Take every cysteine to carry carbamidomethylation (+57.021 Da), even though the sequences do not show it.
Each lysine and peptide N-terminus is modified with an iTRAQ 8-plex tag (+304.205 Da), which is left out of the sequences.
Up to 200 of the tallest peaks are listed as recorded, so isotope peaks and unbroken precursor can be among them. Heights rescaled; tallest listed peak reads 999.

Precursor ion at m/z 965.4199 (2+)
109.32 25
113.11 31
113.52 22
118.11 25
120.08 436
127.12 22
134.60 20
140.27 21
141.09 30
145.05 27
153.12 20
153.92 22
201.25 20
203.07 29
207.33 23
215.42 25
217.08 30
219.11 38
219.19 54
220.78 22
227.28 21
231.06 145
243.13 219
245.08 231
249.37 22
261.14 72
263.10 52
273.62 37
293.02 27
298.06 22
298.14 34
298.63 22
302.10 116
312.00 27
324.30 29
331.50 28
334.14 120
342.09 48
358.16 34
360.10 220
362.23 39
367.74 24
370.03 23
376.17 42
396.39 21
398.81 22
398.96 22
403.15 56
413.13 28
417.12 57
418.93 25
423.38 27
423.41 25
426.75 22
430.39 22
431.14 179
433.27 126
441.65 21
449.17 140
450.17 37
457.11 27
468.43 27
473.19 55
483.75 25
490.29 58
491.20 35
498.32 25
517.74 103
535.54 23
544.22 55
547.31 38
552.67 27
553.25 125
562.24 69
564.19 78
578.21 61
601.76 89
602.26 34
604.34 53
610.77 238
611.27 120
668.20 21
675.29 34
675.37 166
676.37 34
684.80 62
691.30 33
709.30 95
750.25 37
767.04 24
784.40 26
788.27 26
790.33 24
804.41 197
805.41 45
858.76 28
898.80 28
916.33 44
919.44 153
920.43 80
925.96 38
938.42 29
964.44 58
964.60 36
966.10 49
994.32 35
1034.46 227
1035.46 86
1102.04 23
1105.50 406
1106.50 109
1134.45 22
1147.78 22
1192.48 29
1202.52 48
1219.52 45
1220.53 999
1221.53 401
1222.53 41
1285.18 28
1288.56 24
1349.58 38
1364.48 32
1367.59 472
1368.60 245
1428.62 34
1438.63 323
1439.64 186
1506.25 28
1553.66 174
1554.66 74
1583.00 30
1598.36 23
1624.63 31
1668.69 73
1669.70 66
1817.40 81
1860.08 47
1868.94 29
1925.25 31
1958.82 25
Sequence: unassigned

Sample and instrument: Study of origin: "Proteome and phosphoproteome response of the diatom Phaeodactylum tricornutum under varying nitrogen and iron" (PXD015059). The sample was sourced from Phaeodactylum tricornutum. Conditions of this sample: material: cells; fraction: fraction 4. The instrument used was LTQ Orbitrap Velos. Fragment m/z values are accurate only to about 0.5.